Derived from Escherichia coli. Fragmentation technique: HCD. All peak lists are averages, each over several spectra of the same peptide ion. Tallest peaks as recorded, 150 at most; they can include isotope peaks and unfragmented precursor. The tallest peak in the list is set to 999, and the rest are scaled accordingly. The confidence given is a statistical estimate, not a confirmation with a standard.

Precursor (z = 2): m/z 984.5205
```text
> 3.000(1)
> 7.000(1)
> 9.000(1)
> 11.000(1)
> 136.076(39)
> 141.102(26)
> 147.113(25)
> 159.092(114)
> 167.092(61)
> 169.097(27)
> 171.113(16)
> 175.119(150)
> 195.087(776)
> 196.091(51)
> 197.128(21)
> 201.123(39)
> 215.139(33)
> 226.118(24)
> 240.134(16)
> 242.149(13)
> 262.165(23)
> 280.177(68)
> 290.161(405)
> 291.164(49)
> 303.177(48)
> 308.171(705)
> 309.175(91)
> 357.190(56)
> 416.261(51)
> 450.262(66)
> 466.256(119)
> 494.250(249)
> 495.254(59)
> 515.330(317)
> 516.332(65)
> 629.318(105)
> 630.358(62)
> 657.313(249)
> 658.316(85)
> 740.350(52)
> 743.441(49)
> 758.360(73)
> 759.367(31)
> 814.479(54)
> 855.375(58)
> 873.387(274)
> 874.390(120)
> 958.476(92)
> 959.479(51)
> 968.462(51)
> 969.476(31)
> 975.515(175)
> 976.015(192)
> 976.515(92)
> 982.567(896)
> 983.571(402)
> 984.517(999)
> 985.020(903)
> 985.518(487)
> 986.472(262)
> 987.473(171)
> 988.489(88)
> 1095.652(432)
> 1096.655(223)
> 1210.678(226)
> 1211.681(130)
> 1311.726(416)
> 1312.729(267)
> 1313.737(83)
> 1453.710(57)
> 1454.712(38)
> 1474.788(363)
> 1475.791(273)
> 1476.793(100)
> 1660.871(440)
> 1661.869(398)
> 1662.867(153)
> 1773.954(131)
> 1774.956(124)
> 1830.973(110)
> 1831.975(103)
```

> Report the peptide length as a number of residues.
17 residues in total.

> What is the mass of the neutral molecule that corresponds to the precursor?
The expression (m/z − 1.00728) × 2 evaluates to 1967.026 Da.

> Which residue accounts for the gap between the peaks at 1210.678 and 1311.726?
The residue matching the gap of 101.048 is threonine (T), residue mass 101.048.

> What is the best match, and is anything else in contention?
HGIWYTDLPAALDVIQR
Match probability: 99%

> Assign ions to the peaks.
ion	m/z
precursor++	984.517
precursor++ M+1	985.020
y9+	982.567
b2+	195.087
b3+	308.171
precursor++ M+2	985.518
y14+	1660.871
y10+	1095.652
y12+	1311.726
b3-H2O+	290.161
y9+ M+1	983.571
y14+ M+1	1661.869
y13+	1474.788
y4+	515.330
b7+	873.387
y13+ M+1	1475.791
y12+ M+1	1312.729
b8+	986.472
b4+	494.250
b5+	657.313
y11+	1210.678
y10+ M+1	1096.655
precursor-H2O++ M+1	976.015
precursor-H2O++	975.515
b8+ M+1	987.473
y14+ M+2	1662.867
y1+	175.119
y15+	1773.954
y11+ M+1	1211.681
y15+ M+1	1774.956
b7+ M+1	874.390
a4+	466.256
Imm-W	159.092
y16+	1830.973
a5+	629.318
y16+ M+1	1831.975
y13+ M+2	1476.793
a8+	958.476
precursor-H2O++ M+2	976.515
b3+ M+1	309.175
b8+ M+2	988.489
b5+ M+1	658.316
y12+ M+2	1313.737
b6+	758.360
a3+	280.177
y4+ M+1	516.332
y5+	630.358
a2+	167.092
b4+ M+1	495.254
b7-H2O+	855.375
b13+	1453.710
GIW internal	357.190
y7+	814.479
b6-H2O+	740.350
y3+	416.261
a8+ M+1	959.479
b2+ M+1	196.091
b8-H2O+	968.462
b3-H2O+ M+1	291.164
y6+	743.441
y2+	303.177
Imm-Y	136.076
b13+ M+1	1454.712
b6+ M+1	759.367
b8-H2O+ M+1	969.476
PA internal	169.097
PA-CO internal	141.102
GI internal	171.113
PAA internal	240.134
IQ internal	242.149

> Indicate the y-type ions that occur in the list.
y1, y2, y3, y4, y5, y6, y7, y9, y10, y11, y12, y13, y14, y15 and y16.

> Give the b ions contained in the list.
b2, b3, b4, b5, b6, b7, b8 and b13.

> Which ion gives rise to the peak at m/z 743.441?
Ion: y6+. m/z: 743.441. Corresponds to the last 6 residues (LDVIQR), charge 1+.